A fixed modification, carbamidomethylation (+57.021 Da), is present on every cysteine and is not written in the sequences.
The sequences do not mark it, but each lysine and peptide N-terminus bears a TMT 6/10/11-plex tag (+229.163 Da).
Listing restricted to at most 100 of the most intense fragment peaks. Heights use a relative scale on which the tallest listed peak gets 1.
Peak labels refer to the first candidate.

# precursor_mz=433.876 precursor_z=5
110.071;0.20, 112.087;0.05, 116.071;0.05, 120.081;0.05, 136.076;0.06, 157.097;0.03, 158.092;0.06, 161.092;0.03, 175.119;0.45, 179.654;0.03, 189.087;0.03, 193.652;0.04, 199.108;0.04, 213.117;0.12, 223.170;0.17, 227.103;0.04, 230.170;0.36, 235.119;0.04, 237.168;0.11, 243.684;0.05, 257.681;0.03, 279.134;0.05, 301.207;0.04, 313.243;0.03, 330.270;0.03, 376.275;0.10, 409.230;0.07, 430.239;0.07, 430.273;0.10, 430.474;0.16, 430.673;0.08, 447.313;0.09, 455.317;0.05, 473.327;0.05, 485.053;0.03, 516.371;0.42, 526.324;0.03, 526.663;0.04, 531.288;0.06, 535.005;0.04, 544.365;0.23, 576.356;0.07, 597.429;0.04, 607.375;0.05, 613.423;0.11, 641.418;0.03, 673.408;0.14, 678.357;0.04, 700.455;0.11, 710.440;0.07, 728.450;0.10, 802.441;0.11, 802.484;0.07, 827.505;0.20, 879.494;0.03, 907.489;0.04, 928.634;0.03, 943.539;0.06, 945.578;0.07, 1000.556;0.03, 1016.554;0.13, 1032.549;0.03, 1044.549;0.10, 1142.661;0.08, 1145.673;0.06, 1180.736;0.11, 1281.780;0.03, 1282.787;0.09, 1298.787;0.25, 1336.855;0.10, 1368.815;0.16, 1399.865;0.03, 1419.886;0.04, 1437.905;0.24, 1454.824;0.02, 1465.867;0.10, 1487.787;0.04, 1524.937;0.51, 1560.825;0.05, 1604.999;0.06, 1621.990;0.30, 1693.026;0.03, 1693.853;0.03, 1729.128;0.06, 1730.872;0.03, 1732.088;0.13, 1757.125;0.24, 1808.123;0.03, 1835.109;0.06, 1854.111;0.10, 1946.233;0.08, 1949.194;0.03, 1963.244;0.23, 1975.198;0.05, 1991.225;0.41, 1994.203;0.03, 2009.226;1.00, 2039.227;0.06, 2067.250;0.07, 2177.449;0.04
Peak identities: no ion series assigned
Match: no confident match

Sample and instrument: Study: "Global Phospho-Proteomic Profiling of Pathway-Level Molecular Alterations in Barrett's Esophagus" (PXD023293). The sample was prepared from Homo sapiens. Conditions of this sample: material: esophageal biopsy; multiplexed: Barrett's esophagus, paired adjacent normal and non-Barrett's control biopsies. Protease for the digest: trypsin. Analysis was carried out on Q Exactive HF-X. Where isotope peaks gave a fragment's charge, it was converted to its singly charged m/z.